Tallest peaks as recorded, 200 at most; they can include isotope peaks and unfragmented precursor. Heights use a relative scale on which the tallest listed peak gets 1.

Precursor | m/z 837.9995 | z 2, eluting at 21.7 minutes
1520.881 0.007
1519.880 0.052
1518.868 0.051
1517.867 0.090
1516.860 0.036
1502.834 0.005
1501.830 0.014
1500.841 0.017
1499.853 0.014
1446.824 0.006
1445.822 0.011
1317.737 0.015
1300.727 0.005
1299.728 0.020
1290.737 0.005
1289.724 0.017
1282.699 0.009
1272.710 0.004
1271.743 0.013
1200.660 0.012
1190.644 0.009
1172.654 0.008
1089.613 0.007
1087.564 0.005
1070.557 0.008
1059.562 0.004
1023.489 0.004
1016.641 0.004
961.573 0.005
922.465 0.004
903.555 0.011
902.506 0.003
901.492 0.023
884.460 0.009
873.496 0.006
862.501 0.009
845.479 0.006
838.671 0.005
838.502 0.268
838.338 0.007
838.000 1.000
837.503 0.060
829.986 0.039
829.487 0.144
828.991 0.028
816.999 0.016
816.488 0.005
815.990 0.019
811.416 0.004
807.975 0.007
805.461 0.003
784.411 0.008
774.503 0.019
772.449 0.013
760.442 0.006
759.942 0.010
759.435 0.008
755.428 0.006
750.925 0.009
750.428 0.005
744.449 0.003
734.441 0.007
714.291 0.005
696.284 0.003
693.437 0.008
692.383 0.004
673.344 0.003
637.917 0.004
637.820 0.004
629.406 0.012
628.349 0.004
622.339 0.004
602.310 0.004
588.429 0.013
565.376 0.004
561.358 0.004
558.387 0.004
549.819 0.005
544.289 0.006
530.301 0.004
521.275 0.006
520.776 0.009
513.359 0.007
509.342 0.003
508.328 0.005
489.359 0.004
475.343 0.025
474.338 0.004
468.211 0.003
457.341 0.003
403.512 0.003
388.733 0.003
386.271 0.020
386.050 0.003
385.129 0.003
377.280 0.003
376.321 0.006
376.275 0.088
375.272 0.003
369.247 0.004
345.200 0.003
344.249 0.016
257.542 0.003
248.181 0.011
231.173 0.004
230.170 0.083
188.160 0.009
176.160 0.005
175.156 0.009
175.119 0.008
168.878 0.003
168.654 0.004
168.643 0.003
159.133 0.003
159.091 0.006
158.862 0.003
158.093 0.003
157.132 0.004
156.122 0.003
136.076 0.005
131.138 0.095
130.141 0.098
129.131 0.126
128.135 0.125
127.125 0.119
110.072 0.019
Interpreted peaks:
m/z 127.125: tag reporter
m/z 128.135: tag reporter
m/z 129.131: tag reporter
m/z 130.141: tag reporter
m/z 131.138: tag reporter
m/z 159.091: immonium W
m/z 230.170: tag ion
m/z 231.173: tag ion iso1
m/z 376.275: y1
m/z 377.280: y1 iso1
m/z 386.271: b1
m/z 457.341: a2
m/z 475.343: y2
m/z 544.289: b7 2+
m/z 558.387: a3
m/z 588.429: y3
m/z 755.428: b5-NH3
m/z 772.449: b5
m/z 774.503: y4
m/z 828.991: p-H2O 2+
m/z 829.487: p-NH3 2+
m/z 829.986: p-NH3 2+ iso1
m/z 838.000: p 2+
m/z 838.502: p 2+ iso1
m/z 873.496: a6
m/z 884.460: b6-NH3
m/z 901.492: b6
m/z 903.555: y5
m/z 1070.557: b7-NH3
m/z 1087.564: b7
m/z 1089.613: y7
m/z 1172.654: y8-H2O
m/z 1190.644: y8
m/z 1200.660: b8
m/z 1272.710: y9-NH3
m/z 1282.699: b9-NH3
m/z 1289.724: y9
m/z 1290.737: y9 iso1
m/z 1299.728: b9
m/z 1300.727: b9 iso1
Possible sequences:
1. [+229.1629]-RVTGEEWLVK[+229.1629], probability 99%
Mods: a TMT 6/10/11-plex tag on the N-terminus and a TMT 6/10/11-plex tag on K10; Elemental formula: C71[13C]8H129N17[15N]2O20; Calculated monoisotopic mass: 1673.9870 Da; Bond coverage: 8 of 9; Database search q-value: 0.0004; Residues whose order the peaks leave open: G4-E5

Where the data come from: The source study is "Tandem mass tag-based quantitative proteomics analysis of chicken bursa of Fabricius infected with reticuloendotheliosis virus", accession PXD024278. The material is from Gallus gallus. The study examines how reticuloendotheliosis virus infection changes the proteome of the chicken bursa of Fabricius over time. Uninfected control chickens were compared with chickens 7, 14, 21 and 28 days after intraperitoneal infection, three chickens per group, using TMT labelling with all groups pooled in each multiplexed set. Recorded for this sample: strain: specific-pathogen-free chicken; material: bursa of Fabricius; fraction: 5. Protein cleavage by trypsin. The fragmentation method was HCD, and the measurements were made on Q Exactive Plus.